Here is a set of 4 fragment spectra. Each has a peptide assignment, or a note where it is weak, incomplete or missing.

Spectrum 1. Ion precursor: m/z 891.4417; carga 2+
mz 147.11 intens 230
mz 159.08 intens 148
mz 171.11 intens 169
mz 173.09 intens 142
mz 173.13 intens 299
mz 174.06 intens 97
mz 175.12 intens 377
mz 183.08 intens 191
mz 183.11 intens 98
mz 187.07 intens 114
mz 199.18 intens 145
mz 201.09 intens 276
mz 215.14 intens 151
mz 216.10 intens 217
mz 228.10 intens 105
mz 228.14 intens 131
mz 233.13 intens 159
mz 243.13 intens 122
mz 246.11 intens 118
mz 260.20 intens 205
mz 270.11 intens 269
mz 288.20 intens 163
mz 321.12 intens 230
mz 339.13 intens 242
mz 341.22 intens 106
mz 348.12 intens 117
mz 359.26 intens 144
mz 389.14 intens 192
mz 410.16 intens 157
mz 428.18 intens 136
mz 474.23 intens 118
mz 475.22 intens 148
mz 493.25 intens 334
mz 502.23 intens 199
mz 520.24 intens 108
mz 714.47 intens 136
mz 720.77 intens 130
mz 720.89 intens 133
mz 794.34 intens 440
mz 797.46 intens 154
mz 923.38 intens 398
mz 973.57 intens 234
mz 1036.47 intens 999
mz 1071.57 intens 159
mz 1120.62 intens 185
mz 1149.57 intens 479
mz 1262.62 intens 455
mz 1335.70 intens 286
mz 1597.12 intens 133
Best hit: EGYGLLILEGEDW[Trp->Kynurenin]QR
Reliability: 85%
Annotated peaks: 1036.47 is y8; 1149.57 is y9; 1262.62 is y10; 794.34 is y6; 923.38 is y7; 175.12 is y1; 493.25 is y3; 502.23 is b5-H2O; 389.14 is b4-H2O; 171.11 is int. GL; 215.14 is int. LE-CO; 159.08 is a2; 243.13 is int. LE; 187.07 is b2; 520.24 is b5

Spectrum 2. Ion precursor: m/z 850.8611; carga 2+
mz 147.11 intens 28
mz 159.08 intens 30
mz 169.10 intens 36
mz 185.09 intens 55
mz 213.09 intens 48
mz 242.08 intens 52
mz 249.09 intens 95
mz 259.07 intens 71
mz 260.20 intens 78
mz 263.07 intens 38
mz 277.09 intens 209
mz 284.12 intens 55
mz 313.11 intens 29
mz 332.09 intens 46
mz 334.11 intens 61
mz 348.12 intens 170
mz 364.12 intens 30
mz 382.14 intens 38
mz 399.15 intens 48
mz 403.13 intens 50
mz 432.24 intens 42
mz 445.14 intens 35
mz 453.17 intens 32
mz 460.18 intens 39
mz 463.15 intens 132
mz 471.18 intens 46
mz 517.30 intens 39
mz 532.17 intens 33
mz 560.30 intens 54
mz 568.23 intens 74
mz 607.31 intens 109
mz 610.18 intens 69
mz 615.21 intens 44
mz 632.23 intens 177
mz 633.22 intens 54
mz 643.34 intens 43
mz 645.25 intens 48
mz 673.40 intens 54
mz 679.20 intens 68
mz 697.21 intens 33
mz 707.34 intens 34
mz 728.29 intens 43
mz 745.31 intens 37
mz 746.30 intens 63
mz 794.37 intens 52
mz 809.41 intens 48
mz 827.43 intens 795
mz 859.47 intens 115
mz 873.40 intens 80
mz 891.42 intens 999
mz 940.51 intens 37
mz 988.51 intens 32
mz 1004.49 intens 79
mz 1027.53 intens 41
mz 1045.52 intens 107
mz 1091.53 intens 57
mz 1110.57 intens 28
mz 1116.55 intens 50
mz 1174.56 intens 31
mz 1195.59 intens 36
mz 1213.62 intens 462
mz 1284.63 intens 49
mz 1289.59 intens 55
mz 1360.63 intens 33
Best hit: MEADM[Dioxidation]SIPSM[Oxidation]QGDLK
Reliability: 80%
Other possibilities: M[Dioxidation]EADMSIPSM[Oxidation]QGDLK 10%
The site of the modification is ambiguous.
Annotated peaks under the best match: 891.42 is y8; 827.43 is y8-CH4SO; 632.23 is int. PSM[Oxidation]QGD; 873.40 is y8-H2O; 1004.49 is y9; 260.20 is y2; 610.18 is b5; 679.20 is b6-H2O; 1091.53 is y10; 560.30 is y5; 794.37 is y7; 643.34 is y6-CH4SO; 432.24 is y4; 1027.53 is y10-CH4SO; 460.18 is int. PSM[Oxidation]Q; 940.51 is y9-CH4SO; 707.34 is y6; 697.21 is b6; 147.11 is y1

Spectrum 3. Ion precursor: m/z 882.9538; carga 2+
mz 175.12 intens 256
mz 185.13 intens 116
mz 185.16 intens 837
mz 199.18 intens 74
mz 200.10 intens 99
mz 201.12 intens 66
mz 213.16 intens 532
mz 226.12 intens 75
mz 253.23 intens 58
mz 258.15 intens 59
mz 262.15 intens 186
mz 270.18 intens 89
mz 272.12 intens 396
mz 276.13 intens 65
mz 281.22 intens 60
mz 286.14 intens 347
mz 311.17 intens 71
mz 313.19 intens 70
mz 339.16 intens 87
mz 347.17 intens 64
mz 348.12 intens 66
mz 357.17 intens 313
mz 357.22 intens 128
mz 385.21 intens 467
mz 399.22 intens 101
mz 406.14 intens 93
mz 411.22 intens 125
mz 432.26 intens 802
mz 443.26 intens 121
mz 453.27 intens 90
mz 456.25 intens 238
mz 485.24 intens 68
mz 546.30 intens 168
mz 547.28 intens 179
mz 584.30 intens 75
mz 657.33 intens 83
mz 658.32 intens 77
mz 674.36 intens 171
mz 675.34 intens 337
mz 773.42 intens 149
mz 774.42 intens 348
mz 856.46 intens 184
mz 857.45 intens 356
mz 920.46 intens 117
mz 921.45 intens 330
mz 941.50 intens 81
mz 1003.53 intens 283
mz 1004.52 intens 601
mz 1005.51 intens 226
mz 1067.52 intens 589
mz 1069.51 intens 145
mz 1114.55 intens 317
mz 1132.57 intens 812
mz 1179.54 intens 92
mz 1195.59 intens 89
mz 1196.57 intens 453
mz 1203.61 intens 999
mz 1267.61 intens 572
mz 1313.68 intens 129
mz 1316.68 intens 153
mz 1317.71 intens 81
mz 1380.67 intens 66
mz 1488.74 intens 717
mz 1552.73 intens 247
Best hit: IVGDLAQ[Deamidated]FM[Oxidation]VQNGLSR
Reliability: 55%
Other possibilities: IVGDLAQFM[Oxidation]VQN[Deamidated]GLSR 40%
The site of the modification is ambiguous.
Annotated peaks under the best match: 1203.61 is y11-CH4SO; 185.16 is a2; 1132.57 is y10-CH4SO; 432.26 is y4; 1488.74 is y14-CH4SO; 1067.52 is y9; 1267.61 is y11; 213.16 is b2; 385.21 is b4; 1196.57 is y10; 272.12 is int. VGD; 286.14 is int. GDL; 1003.53 is y9-CH4SO; 175.12 is y1; 1552.73 is y14; 262.15 is y2; 856.46 is y8-CH4SO; 674.36 is y6; 546.30 is y5; 773.42 is y7; 357.22 is a4; 920.46 is y8; 1179.54 is y10-NH3; 270.18 is b3; 657.33 is y6-NH3; 258.15 is int. GLS

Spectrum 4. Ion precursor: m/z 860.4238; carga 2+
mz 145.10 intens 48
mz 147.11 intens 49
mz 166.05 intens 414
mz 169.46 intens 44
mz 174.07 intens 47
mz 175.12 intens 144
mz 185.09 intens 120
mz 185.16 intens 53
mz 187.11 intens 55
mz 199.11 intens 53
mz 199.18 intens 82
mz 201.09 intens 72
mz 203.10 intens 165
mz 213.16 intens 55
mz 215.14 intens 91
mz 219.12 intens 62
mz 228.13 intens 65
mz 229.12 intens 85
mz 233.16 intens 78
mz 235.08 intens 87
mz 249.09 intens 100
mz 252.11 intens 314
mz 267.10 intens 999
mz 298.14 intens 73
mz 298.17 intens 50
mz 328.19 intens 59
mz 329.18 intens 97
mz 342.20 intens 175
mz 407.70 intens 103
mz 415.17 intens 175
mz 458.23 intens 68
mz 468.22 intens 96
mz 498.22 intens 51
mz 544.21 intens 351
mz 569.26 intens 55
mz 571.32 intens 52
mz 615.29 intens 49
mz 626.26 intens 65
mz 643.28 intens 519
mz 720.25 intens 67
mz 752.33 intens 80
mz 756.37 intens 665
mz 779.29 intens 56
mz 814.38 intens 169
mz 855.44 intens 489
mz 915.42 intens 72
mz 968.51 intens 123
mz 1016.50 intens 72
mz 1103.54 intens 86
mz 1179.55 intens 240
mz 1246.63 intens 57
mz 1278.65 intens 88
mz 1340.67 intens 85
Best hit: NHYEVLVLGGGSGGITM[Oxidation]
Reliability: 99%
Annotated peaks: 267.10 is y2; 756.37 is b6; 643.28 is b5; 855.44 is b7; 166.05 is y1; 544.21 is b4; 252.11 is b2; 415.17 is b3; 342.20 is int. EVL; 203.10 is y2-CH4SO; 968.51 is b8; 249.09 is y2-H2O; 329.18 is int. GGIT; 215.14 is int. IT; 235.08 is b2-NH3; 229.12 is int. EV; 1340.67 is b14; 752.33 is y9; 626.26 is b5-NH3; 228.13 is int. LGG; 213.16 is int. VL; 185.16 is int. VL-CO; 615.29 is a5

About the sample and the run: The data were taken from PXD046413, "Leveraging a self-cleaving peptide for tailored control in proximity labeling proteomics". This sample is of Homo sapiens origin. Digested with trypsin. The instrument in this experiment was Q Exactive HF. Fragment peaks have been charge-reduced to 1+ wherever their charge could be determined.